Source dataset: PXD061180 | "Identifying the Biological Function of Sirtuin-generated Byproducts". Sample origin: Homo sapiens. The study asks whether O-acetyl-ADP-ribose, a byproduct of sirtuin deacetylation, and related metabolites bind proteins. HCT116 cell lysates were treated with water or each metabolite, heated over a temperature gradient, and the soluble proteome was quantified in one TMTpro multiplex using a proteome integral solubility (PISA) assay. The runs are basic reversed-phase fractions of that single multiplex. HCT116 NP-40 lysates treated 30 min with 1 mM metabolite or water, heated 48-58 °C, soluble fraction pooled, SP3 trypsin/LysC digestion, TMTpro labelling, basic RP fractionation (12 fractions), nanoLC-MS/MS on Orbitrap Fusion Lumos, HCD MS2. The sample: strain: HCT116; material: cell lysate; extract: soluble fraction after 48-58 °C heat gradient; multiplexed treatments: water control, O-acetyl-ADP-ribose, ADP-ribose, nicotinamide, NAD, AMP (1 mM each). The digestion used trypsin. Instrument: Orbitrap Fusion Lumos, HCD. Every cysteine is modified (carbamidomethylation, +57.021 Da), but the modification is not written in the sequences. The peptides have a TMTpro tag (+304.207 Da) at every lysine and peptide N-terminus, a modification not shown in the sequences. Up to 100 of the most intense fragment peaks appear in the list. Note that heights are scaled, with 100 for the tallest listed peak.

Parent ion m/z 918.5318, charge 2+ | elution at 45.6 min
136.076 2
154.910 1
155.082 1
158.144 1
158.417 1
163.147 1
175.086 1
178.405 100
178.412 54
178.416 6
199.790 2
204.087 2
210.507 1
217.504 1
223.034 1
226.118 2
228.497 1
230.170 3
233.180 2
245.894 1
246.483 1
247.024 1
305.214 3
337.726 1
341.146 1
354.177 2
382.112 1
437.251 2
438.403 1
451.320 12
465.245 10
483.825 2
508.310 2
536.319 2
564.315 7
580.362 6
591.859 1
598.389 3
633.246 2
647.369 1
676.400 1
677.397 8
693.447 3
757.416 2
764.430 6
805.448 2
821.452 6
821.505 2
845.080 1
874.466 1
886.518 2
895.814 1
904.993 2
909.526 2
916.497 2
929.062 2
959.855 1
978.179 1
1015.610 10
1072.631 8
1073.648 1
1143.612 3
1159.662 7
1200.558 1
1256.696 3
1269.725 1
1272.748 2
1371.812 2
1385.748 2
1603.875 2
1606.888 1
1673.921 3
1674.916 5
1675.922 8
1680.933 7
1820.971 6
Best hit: CVLSGPPQLEK - 0.99
Formula: C69[13C]14H140N16[15N]4O23S
Theoretical neutral mass: 1835.0472 Da
Error: +1.0 ppm
Intensity explained: 30%
Bond coverage: 9 of 10
Residues the ladder does not order: none
Fragment ions: 305.214 [cleaved tag] | 437.251 [a1] | 451.320 [y1] | 465.245 [b1] | 508.310 [y6++] | 536.319 [a2] | 564.315 [b2] | 580.362 [y2] | 677.397 [b3] | 693.447 [y3] | 764.430 [b4] | 821.452 [b5] | 821.505 [y4] | 909.526 [precursor-H2O++] | 1015.610 [y6] | 1072.631 [y7] | 1143.612 [b8] | 1159.662 [y8] | 1256.696 [b9] | 1272.748 [y9] | 1371.812 [y10] | 1385.748 [b10]